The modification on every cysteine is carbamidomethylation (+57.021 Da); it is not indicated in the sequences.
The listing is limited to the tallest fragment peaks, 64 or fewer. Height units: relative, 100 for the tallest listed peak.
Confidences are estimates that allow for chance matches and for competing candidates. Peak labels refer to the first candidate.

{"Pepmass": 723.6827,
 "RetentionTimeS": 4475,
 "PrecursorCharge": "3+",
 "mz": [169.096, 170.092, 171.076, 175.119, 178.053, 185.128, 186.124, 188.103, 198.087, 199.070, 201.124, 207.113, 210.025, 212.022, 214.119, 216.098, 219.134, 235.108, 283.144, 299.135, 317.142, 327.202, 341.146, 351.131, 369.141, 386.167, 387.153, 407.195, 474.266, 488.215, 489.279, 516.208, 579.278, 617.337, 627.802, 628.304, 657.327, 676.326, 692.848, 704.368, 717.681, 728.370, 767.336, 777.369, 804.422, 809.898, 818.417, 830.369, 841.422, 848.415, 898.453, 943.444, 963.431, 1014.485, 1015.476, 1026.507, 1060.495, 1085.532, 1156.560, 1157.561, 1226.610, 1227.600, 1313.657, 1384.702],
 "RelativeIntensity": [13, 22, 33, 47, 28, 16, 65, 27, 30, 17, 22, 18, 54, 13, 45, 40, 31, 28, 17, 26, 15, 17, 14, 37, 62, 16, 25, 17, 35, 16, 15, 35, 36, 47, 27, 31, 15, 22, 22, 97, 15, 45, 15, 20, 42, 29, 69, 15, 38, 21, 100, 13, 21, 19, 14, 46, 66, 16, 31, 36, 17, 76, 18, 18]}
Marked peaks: y1 175.119, a2 188.103, b2-H2O 198.087, b2-NH3 199.070, b2 216.098, b3-H2O 299.135, b3 317.142, b4-H2O 386.167, b4-NH3 387.153, y4 489.279, y6 617.337, y13(2+) 657.327, y14(2+) 692.848, y7 704.368, parent-H2O(3+) 717.681, y15(2+) 728.370, b7-H2O 767.336, y16(2+) 809.898, y8 841.422, y9 898.453, y10 1026.507, y12 1226.610, y13 1313.657, y14 1384.702
Interpretation: QSTSFYAASSLQGHSGASQVR, 99%
Modified residues: none | Chemical formula: C91H141N29O33 | Explained intensity: 39% | Backbone bonds with an ion: 14 of 20 | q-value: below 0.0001 | Organism: Leishmania tarentolae | Observed mass: 2168.026 Da | Order not fixed by the main ion series: Q1-S2, S4-F5, S10-L11, G16-A17, S18-V20

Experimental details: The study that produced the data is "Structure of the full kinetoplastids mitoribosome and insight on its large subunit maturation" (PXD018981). Organisms in this study: Leishmania tarentolae and Trypanosoma cruzi cruzi. For digestion, trypsin was used. Acquired on Q Exactive with HCD.